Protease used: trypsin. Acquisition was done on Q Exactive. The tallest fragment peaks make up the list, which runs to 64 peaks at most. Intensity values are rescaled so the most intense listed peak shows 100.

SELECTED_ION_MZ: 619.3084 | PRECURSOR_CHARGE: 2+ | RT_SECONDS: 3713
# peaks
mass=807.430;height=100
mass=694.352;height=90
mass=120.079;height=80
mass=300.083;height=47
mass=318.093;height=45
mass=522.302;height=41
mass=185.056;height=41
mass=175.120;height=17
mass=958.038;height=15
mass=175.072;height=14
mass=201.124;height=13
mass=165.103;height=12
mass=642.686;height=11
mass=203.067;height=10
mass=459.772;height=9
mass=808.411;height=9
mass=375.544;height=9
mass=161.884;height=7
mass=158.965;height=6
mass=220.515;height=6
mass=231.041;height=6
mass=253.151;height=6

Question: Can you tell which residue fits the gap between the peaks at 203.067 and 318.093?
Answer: The gap is 115.026, which matches aspartate (D), residue mass 115.027.

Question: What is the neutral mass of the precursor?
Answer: In daltons, 1236.602, from (m/z − 1.00728) × 2.

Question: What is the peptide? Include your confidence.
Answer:
* DSDIIGDSFLR: 0.99

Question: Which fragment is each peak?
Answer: 175.120 is y1+, 522.302 is y4+, 694.352 is y6+, 807.430 is y7+, 203.067 is b2+, 318.093 is b3+, 185.056 is b2-H2O+, 300.083 is b3-H2O+, 175.072 is a2+, 120.079 is immonium F